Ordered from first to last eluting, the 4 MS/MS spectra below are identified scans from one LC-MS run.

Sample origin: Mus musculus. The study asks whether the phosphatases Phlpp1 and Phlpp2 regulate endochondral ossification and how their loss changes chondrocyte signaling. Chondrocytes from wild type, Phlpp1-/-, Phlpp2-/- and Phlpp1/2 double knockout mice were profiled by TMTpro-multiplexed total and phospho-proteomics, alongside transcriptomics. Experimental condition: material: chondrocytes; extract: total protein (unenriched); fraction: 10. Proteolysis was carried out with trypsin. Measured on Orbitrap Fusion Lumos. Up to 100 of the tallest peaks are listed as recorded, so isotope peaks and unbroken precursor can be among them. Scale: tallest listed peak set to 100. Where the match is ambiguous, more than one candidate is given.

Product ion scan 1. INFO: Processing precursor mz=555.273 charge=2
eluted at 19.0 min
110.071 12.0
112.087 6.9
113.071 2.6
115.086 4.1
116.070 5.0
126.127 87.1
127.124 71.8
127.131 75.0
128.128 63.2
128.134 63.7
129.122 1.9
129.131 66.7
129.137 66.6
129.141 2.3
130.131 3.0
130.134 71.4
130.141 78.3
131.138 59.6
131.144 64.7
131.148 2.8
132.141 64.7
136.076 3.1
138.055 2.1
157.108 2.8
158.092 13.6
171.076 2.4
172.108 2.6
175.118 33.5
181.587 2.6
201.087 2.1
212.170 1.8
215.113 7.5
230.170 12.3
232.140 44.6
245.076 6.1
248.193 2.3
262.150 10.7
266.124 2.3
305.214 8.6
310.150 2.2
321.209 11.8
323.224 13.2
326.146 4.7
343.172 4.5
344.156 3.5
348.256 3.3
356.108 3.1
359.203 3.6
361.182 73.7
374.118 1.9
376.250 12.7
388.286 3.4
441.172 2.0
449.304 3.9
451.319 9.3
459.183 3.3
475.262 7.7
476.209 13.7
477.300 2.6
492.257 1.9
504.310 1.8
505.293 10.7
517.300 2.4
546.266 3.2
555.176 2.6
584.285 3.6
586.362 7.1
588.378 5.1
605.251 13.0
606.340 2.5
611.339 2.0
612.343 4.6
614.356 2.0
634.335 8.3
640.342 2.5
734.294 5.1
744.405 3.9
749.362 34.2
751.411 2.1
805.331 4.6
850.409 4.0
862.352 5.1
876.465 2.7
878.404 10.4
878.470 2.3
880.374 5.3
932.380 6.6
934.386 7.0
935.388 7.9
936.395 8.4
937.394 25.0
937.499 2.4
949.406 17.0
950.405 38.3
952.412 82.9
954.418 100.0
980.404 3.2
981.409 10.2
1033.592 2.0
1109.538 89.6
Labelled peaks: imm. R-NH3 at 112.087; tag reporter at 126.127; tag reporter at 127.124; tag reporter at 127.131; tag reporter at 128.128; tag reporter at 128.134; tag reporter at 129.131; tag reporter at 129.137; tag reporter at 129.141; tag reporter at 130.131; tag reporter at 130.134; tag reporter at 130.141; tag reporter at 131.138; tag reporter at 131.144; tag reporter at 131.148; tag reporter at 132.141; y1-H2O at 157.108; y1-NH3 at 158.092; y1 at 175.118; y2-NH3 at 215.113; y2 at 232.140; intact tag at 305.214; y3-H2O at 343.172; y3-NH3 at 344.156; a1 at 348.256; int. EED-H2O at 356.108; y3 at 361.182; int. EED at 374.118; b1 at 376.250; y4-NH3 at 459.183; y4 at 476.209; a2 at 477.300; b2 at 505.293; prec-H2O++ at 546.266; y5 at 605.251; a3 at 606.340; b3 at 634.335; y6 at 734.294; b4 at 749.362; a5 at 850.409; b5 at 878.404; prec at 1109.538
Putative peptide: [+304.2071]-AEEDEGR (prob. 99%)
Cleavages seen: 6 of 6

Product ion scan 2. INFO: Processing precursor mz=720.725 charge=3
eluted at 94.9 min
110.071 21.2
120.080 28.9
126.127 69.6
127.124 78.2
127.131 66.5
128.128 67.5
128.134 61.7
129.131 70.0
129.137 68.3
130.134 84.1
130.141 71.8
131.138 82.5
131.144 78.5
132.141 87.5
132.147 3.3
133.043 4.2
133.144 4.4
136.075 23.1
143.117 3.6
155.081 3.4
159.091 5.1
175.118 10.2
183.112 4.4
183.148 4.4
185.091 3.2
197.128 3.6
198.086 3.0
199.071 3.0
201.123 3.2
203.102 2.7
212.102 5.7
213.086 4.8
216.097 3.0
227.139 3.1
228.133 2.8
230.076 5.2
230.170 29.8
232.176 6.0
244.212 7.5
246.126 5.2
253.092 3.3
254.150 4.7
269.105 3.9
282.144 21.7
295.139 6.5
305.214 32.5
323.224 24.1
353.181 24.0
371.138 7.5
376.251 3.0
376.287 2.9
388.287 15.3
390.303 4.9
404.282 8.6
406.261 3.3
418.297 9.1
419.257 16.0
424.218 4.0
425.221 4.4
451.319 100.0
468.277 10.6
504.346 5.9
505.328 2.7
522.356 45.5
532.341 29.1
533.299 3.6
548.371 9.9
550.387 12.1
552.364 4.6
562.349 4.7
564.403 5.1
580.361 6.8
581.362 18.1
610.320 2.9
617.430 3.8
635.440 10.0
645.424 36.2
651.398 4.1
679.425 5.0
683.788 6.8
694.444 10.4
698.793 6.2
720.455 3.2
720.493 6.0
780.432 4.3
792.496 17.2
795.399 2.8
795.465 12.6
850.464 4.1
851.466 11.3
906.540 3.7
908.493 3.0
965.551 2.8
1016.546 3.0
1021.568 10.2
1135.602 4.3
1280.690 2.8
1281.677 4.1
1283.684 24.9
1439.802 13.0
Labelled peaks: imm. F at 120.080; tag reporter at 126.127; tag reporter at 127.124; tag reporter at 127.131; tag reporter at 128.128; tag reporter at 128.134; tag reporter at 129.131; tag reporter at 129.137; tag reporter at 130.134; tag reporter at 130.141; tag reporter at 131.138; tag reporter at 131.144; tag reporter at 132.141; tag reporter at 132.147; imm. C(cam) at 133.043; tag reporter at 133.144; intact tag at 305.214; b1 at 419.257; y1 at 451.319; a2 at 504.346; y2-NH3 at 505.328; y2 at 522.356; b2 at 532.341; a3 at 617.430; y3 at 635.440; b3 at 645.424; b4 at 792.496; y4 at 795.465; b5 at 906.540; b6 at 1021.568; b7 at 1135.602
Putative peptide: [+304.2071]-NLLFNDNTEC[+57.0215]LAK[+304.2071] (prob. 99%)
Cleavages seen: 11 of 12

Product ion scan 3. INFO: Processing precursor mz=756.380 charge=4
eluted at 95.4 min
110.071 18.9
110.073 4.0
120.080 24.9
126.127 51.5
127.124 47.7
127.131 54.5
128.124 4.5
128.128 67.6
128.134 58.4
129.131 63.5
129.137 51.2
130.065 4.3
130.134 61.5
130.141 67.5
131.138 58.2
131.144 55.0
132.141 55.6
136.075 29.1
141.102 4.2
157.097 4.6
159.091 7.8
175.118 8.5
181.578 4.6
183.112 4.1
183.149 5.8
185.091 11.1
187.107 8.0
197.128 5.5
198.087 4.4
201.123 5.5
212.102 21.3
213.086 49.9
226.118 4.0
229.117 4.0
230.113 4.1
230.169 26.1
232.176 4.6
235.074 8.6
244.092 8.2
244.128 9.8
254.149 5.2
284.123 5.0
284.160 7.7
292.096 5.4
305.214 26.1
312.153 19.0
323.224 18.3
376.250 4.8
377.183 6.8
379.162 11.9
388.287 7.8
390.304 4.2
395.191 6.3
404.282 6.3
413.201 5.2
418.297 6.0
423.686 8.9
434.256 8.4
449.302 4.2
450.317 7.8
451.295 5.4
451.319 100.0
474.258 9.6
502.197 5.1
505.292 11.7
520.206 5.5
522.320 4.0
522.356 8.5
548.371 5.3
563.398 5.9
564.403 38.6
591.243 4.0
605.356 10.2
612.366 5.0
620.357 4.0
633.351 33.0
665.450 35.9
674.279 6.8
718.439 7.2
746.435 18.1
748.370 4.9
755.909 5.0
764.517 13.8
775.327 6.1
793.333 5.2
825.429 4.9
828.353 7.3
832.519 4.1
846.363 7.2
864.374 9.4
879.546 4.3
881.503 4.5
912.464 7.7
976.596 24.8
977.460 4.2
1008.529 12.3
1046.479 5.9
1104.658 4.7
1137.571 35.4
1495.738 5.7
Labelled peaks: imm. H at 110.071; imm. F at 120.080; tag reporter at 126.127; tag reporter at 127.124; tag reporter at 127.131; tag reporter at 128.124; tag reporter at 128.128; tag reporter at 128.134; tag reporter at 129.131; tag reporter at 129.137; tag reporter at 130.134; tag reporter at 130.141; tag reporter at 131.138; tag reporter at 131.144; tag reporter at 132.141; imm. Y at 136.075; y1 at 175.118; intact tag at 305.214; b1 at 434.256; b2 at 505.292; a3 at 605.356; b3 at 633.351; a4 at 718.439; b4 at 746.435; y14++ at 748.370; y8 at 825.429; y9 at 912.464; b6 at 1008.529; y11 at 1137.571; y14 at 1495.738
Putative peptide: [+304.2071]-EAQIFDYNEIPNFPQSTVQGHAGR (prob. 99%)
Cleavages seen: 10 of 23

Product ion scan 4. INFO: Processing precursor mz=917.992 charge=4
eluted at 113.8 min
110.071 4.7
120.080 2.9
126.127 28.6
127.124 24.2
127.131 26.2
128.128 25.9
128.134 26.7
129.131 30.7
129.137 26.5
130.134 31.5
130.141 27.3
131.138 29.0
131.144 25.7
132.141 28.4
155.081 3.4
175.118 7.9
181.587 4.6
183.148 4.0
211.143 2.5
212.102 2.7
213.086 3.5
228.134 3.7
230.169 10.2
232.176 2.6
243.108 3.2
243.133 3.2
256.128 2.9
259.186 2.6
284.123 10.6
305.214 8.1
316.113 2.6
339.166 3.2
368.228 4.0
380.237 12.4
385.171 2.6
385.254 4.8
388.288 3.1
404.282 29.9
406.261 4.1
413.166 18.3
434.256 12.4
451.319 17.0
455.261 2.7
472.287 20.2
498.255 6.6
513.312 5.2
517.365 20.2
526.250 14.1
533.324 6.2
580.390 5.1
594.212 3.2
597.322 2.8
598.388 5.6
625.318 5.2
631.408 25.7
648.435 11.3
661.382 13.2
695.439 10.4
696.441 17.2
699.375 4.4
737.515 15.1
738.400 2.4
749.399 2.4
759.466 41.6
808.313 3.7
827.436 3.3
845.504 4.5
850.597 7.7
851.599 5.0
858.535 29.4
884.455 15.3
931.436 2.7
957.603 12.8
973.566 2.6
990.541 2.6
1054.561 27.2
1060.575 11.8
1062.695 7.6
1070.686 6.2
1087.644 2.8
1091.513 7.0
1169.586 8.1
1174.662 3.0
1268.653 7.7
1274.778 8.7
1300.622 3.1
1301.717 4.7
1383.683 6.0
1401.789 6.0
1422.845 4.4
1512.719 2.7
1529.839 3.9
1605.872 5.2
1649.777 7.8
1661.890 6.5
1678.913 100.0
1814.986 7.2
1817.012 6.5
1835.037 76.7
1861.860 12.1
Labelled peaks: imm. H at 110.071; tag reporter at 126.127; tag reporter at 127.124; tag reporter at 127.131; tag reporter at 128.128; tag reporter at 128.134; tag reporter at 129.131; tag reporter at 129.137; tag reporter at 130.134; tag reporter at 130.141; tag reporter at 131.138; tag reporter at 131.144; tag reporter at 132.141; y1 at 175.118; int. GLG at 228.134; int. GGAG at 243.108; int. PGE at 284.123; intact tag at 305.214; int. GEE at 316.113; y3-NH3 at 368.228; y3 at 385.254; b1 at 404.282; int. PGEE at 413.166; int. LNQV at 455.261; y4 at 513.312; b2 at 517.365; int. PGEEL at 526.250; int. PDHED at 594.212; int. PGEELV at 625.318; b3 at 631.408; y6 at 699.375; b4 at 759.466; y8 at 827.436; b5 at 858.535; y9 at 884.455; y18++ at 931.436; b6 at 957.603; y11 at 1054.561; b7 at 1070.686; y12 at 1169.586; y13 at 1268.653; y14 at 1383.683; y15 at 1512.719; y16 at 1649.777; y18 at 1861.860
Putative peptide: [+304.2071]-VLNQVVLPGEELVLPDHEDVDGLGGAGEQPLR (prob. 99%)
Cleavages seen: 20 of 31